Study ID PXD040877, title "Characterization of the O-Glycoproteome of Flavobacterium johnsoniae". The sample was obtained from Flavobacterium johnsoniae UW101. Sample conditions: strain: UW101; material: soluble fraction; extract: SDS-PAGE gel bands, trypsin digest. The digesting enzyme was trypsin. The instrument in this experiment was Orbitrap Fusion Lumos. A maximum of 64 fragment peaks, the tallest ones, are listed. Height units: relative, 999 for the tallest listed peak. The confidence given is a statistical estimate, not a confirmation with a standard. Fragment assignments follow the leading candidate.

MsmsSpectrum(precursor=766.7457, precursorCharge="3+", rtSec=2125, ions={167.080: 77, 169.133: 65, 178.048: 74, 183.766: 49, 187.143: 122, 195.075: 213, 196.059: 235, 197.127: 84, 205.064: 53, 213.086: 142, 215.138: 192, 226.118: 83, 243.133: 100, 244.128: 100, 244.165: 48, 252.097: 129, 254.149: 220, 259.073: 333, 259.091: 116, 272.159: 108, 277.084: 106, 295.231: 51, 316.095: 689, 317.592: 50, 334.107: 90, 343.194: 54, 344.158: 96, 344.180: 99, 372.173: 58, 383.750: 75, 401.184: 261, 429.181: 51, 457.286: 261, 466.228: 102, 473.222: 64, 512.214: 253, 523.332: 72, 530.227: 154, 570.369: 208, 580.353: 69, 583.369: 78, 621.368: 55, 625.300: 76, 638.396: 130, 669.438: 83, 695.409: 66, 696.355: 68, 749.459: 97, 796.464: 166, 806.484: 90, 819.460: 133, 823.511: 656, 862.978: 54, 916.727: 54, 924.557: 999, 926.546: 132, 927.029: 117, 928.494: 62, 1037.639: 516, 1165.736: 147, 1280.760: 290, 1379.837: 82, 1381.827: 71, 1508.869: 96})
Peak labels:
y2: 244.165
y4: 457.286
y5: 570.369
y6: 669.438
y7++: 383.750
y8: 823.511
y9: 924.557
y10: 1037.639
y11: 1165.736
y11++: 583.369
y12: 1280.760
y13: 1379.837
y14: 1508.869
y15++: 819.460
b2: 277.084
b3: 334.107
y7-NH3: 749.459
y8-NH3: 806.484
b2-CH4SO: 213.086
b2-H2O: 259.073
b3-H2O: 316.095
b4-H2O: 429.181
b5-H2O: 530.227
int. PV-CO: 169.133
int. LT-CO: 187.143
int. PV: 197.127
int. M[Oxidation]G: 205.064
int. LT: 215.138
int. IE: 243.133
int. DK: 244.128
int. GPV: 254.149
int. EE: 259.091
int. GLT: 272.159
int. VDK: 343.194
int. TIE: 344.180
int. IEE: 372.173
int. TIEE: 473.222
int. PVIGR: 523.332
Rank 1: EM[Oxidation]GLTIEEVDKLTGPVIGRPK
Reliability: near certain
Modifications: oxidation on M2 | Elemental formula: C100H172N26O33S | Theoretical neutral mass: 2297.2301 Da | Precursor error: -6.4 ppm | Matched intensity: 71% | Cleavages seen: 15 of 20 | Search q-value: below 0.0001 | Source protein: 3-hydroxyacyl-CoA dehydrogenase, NAD-binding (Fjoh_4753, A5FAL7) | Species: Flavobacterium johnsoniae | Precursor neutral mass: 2297.215 Da